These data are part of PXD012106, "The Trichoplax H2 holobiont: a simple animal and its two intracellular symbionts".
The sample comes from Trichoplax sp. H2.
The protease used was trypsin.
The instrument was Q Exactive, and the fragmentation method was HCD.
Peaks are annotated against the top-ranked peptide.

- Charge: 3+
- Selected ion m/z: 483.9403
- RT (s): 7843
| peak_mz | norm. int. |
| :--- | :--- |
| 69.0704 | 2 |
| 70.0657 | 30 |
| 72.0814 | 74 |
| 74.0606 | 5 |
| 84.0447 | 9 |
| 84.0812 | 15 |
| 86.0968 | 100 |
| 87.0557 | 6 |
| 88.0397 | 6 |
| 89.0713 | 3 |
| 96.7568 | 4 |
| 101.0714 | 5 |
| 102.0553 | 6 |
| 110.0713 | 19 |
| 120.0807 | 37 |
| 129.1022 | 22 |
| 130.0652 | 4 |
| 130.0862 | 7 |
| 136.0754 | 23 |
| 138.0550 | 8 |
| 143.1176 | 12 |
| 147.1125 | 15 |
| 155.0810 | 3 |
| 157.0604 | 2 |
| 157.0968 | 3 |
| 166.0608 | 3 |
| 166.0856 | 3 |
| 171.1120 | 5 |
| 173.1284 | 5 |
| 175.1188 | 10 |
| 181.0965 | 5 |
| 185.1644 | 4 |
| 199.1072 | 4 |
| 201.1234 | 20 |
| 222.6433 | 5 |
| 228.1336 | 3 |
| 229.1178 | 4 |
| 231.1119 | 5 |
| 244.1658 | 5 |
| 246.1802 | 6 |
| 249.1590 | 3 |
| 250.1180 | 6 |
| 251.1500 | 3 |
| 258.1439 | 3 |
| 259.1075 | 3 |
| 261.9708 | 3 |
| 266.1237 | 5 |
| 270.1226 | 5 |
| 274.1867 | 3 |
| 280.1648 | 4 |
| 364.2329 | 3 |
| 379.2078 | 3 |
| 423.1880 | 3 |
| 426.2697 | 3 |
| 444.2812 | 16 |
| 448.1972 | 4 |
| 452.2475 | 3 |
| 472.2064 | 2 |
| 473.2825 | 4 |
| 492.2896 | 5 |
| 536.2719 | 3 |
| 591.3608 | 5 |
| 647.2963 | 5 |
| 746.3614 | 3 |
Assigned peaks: 72.0814 -> immonium V | 74.0606 -> y1(2+) | 84.0447 -> immonium E-H2O | 84.0812 -> immonium K-NH3 | 86.0968 -> immonium L/I | 88.0397 -> immonium D | 101.0714 -> immonium Q | 102.0553 -> immonium E | 110.0713 -> immonium H | 129.1022 -> y1-H2O | 130.0862 -> y1-NH3 | 147.1125 -> y1 | 258.1439 -> y2-H2O | 266.1237 -> b2 | 379.2078 -> b3 | 492.2896 -> b4 | 591.3608 -> b5 | 647.2963 -> y5 | 746.3614 -> y6
Hits:
1. HQILVLVDQQEK (0.99)
Chemical formula: C64H108N18O20
Explained intensity: 52%
Backbone bonds with an ion: 7 of 11
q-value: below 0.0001
Protein match: K Homology domain-containing protein (TRIADDRAFT_26766, B3S083)
Residues: 186-197
Precursor neutral mass: 1448.799 Da
Residues whose order the peaks leave open: H1-Q2, D8-E11